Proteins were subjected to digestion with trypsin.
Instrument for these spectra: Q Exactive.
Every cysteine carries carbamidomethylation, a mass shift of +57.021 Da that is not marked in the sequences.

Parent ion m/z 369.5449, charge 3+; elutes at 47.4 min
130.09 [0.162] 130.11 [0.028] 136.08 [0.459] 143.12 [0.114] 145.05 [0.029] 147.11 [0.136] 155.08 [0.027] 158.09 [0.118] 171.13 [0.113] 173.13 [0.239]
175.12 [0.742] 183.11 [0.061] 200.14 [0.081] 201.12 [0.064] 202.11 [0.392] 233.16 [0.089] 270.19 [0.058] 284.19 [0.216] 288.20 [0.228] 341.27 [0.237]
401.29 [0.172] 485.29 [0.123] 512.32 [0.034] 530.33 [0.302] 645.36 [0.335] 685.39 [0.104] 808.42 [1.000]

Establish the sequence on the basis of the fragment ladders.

The neutral mass is 1105.613 Da for the 3+ precursor at m/z 369.5449.

Beginning at water plus a proton (19.018), read the y ions from the C-terminus:
y1 175.12: +156.10 = R
y2 288.20: +113.08 = L/I
y3 401.29: +113.09 = L/I
y4 530.33: +129.04 = possibly E
y5 645.36: +115.03 = possibly D
y6 808.42: +163.06 = Y
Step from the last y ion to MH+: 298.20 = a gap (residues unknown)

These singly charged ions give only part of the sequence: <298.20>Y<115.03><129.04>LLR. Read L as L or I.

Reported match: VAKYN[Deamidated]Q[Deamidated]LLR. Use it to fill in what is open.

- VAK: calculated 298.200, observed 298.20
- N[Deamidated]: calculated 115.027, observed 115.03
- Q[Deamidated]: calculated 129.043, observed 129.04
Total: 1105.613 Da calculated, 1105.613 Da from the precursor.

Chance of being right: 0.99
Fragment assignments: 175.12 [y1], 288.20 [y2], 401.29 [y3], 530.33 [y4], 645.36 [y5], 808.42 [y6], 158.09 [y1-NH3], 270.19 [y2-H2O], 512.32 [y4-H2O], 143.12 [a2], 200.14 [int(AK)], 136.08 [imm Y]